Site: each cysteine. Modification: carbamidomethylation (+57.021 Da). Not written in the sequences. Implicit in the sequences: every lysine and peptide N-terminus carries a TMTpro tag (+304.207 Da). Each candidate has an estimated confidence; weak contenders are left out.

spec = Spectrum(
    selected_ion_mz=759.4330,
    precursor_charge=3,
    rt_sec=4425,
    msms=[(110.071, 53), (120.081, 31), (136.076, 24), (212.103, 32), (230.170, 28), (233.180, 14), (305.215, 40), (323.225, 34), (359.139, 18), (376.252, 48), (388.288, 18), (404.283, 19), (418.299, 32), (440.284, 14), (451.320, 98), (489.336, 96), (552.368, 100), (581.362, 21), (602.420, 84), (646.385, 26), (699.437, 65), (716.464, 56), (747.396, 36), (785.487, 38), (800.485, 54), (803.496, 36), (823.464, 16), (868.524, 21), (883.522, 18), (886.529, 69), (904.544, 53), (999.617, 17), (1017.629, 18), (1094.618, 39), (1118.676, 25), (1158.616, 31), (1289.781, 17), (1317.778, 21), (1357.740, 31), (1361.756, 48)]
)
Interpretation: AIINSTITPNM(+15.99)TFTK, probability 99%
Molecular formula: C89[13C]14H172N20[15N]4O30S
Calculated monoisotopic mass: 2275.2743 Da
Error: +1.3 ppm
Bonds covered: 12 of 14
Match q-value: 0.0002
Source protein: Homer protein homolog 1 (Homer1, Q9Z214)
Location: 55-69
Protein's organism: Rattus norvegicus
Observed mass: 2275.277 Da
Order not shown by the fragments: P9-M11
Assignments:
y(1)	451.32
y(2)	552.37
y(3)	699.44
y(4)	800.49
y(7)	1158.62
b(1)	376.25
b(2)	489.34
b(3)	602.42
b(4)	716.46
b(5)	803.50
b(6)	904.54
b(7)	1017.63
b(8)	1118.68
y(5)-CH4SO	883.52
y(7)-CH4SO	1094.62
b(5)-H2O	785.49
b(6)-H2O	886.53
b(7)-H2O	999.62
int PN	212.10
int PNM(+15.99)	359.14
imm. F	120.08
cleaved tag	305.22

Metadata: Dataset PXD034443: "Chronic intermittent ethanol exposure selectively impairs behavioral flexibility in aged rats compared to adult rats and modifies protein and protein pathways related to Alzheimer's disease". organism=Rattus norvegicus. Sample conditions: material: hippocampus; time: young adult (8 weeks old at start); tmt mix: ethanol gavage and water gavage rats; fraction: 16. Proteins were digested with trypsin. Recorded on Q Exactive HF.